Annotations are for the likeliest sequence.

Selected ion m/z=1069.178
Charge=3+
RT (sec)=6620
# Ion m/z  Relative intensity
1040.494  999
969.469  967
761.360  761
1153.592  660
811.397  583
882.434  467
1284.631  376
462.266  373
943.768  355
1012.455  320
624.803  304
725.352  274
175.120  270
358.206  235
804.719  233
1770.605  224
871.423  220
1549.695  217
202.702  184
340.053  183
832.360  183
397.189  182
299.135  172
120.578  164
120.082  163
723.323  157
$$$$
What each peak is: -
Possible peptides: unidentified
Precursor neutral mass: 3204.512 Da

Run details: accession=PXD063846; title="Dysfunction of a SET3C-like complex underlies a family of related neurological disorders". The sample comes from Mus musculus. Sample details: strain: Flp-In T-REx 293; material: cells; genotype: TBLR1 knockout; treatment: bait: wild-type TBLR1-mCherry. Protease for the digest: trypsin. The fragments were produced by HCD.